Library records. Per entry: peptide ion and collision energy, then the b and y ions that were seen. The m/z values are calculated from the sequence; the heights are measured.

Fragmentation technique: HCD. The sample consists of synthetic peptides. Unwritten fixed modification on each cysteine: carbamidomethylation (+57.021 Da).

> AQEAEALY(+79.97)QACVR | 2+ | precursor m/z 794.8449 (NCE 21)
175.119 = 220 = y1
200.103 = 350 = b2
274.187 = 120 = y2
329.146 = 310 = b3
400.183 = 300 = b4
434.218 = 280 = y3
505.255 = 200 = y4
529.225 = 410 = b5
600.262 = 340 = b6
633.314 = 260 = y5
695.297 = 400 = y11 2+
713.346 = 380 = b7
759.326 = 30 = y12 2+
876.343 = 1000 = y6
956.376 = 230 = b8
989.427 = 590 = y7
1060.465 = 950 = y8
1084.435 = 120 = b9
1155.472 = 180 = b10
1189.507 = 440 = y9
1260.544 = 320 = y10
1315.502 = 50 = b11
1389.587 = 170 = y11
1414.571 = 120 = b12

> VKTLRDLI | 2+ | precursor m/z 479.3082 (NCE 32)
132.102 = 50 = y1
228.171 = 80 = b2
245.186 = 20 = y2
329.218 = 20 = b3
357.219 = 30 = b6 2+
413.761 = 30 = b7 2+
429.774 = 160 = y7 2+
516.314 = 30 = y4
629.398 = 130 = y5
713.430 = 50 = b6
730.446 = 1000 = y6
826.515 = 20 = b7
858.541 = 110 = y7

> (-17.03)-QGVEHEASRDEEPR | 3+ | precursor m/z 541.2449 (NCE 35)
169.061 = 20 = b2
175.119 = 120 = y1
268.129 = 50 = b3
272.172 = 1000 = y2
397.172 = 20 = b4
401.214 = 60 = y3
444.712 = 80 = y7 2+
480.231 = 410 = y8 2+
489.225 = 50 = b9 2+
530.257 = 120 = y4
534.231 = 170 = b5
544.752 = 700 = y9 2+
546.739 = 90 = b10 2+
611.260 = 200 = b11 2+
613.281 = 610 = y10 2+
645.284 = 80 = y5
663.273 = 100 = b6
675.781 = 310 = b12 2+
677.803 = 220 = y11 2+
727.337 = 20 = y12 2+
734.310 = 30 = b7